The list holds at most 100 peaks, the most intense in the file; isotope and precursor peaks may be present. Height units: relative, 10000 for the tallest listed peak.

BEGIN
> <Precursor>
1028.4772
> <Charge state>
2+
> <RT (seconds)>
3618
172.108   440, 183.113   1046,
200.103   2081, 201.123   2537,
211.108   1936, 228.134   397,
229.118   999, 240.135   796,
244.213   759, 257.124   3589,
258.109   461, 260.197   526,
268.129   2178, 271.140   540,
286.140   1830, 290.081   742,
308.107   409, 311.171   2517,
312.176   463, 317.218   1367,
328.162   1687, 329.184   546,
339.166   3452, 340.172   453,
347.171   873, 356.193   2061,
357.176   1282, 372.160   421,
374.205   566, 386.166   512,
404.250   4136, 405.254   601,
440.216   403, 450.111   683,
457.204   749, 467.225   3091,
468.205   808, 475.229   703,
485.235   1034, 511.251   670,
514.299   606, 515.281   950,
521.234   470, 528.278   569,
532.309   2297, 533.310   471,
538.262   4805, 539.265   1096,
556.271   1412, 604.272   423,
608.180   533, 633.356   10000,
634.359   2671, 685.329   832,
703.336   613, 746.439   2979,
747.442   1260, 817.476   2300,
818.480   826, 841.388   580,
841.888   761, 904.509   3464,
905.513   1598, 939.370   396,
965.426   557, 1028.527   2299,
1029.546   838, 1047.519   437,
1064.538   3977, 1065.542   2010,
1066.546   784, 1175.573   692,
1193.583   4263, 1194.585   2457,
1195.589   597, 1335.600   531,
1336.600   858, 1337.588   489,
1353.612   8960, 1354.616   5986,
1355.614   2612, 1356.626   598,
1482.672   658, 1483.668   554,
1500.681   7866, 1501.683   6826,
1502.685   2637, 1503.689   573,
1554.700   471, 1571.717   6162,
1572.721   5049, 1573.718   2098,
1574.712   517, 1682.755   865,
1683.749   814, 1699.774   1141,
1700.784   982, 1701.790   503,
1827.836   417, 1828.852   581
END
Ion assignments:
int AQ-CO 172.108
int AQ 200.103
a2 201.123
b2-H2O 211.108
int VGA 228.134
b2 229.118
int GAQ 257.124
y2 260.197
b3-H2O 268.129
int AQA 271.140
b3 286.140
int C(cam)E 290.081
int FC(cam) 308.107
y3 317.218
int GAQA 328.162
a4 329.184
b4-H2O 339.166
b4-H2O 13C 340.172
int QAF 347.171
int VGAQ 356.193
b4 357.176
y4 404.250
y4 13C 405.254
int C(cam)EC(cam) 450.111
b5-H2O 467.225
b5-NH3 468.205
b5 485.235
y5-H2O 514.299
y5-NH3 515.281
a6 528.278
y5 532.309
y5 13C 533.310
b6-H2O 538.262
b6-H2O 13C 539.265
b6 556.271
y6 633.356
y6 13C 634.359
b7-H2O 685.329
b7 703.336
y7 746.439
y7 13C 747.442
y8 817.476
y8 13C 818.480
y15-H2O++ 841.388
y15-H2O++ 13C 841.888
y9 904.509
y9 13C 905.513
y10-NH3 1047.519
y10 1064.538
y10 13C 1065.542
y10 13C2 1066.546
y11-H2O 1175.573
y11 1193.583
y11 13C 1194.585
y11 13C2 1195.589
y12-H2O 1335.600
y12-H2O 13C 1336.600
y12 1353.612
y12 13C 1354.616
y12 13C2 1355.614
y12 13C3 1356.626
y13-H2O 1482.672
y13-H2O 13C 1483.668
y13 1500.681
y13 13C 1501.683
y13 13C2 1502.685
y13 13C3 1503.689
y14-NH3 1554.700
y14 1571.717
y14 13C 1572.721
y14 13C2 1573.718
y14 13C3 1574.712
y15-NH3 1682.755
y15-NH3 13C 1683.749
y15 1699.774
y15 13C 1700.784
y15 13C2 1701.790
y17 1827.836
y17 13C 1828.852
Match: EVGAQAFC(cam)EC(cam)SAITQSGLK, probability 99%
Precursor error: -0.1 ppm
Backbone bonds with an ion: 16 of 18
Species: Entamoeba histolytica

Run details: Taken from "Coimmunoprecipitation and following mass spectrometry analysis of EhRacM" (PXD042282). The sample comes from Entamoeba histolytica HM-1:IMSS. DSP crosslinking, anti-HA agarose immunoprecipitation, HA-peptide elution; SP3 cleanup, reduction/alkylation, on-bead trypsin digestion; nanoLC C18 reverse-phase, Orbitrap Fusion Lumos DDA with HCD; Mascot/Scaffold search. Recorded for this sample: strain: HM-1:IMSS; material: trophozoites; genotype: empty vector (pEhEx-HA mock); treatment: DSP crosslinking; medium: BIS medium; extract: anti-HA co-immunoprecipitation eluate. Proteins were proteolysed with trypsin. Analysis was carried out on Orbitrap Fusion Lumos.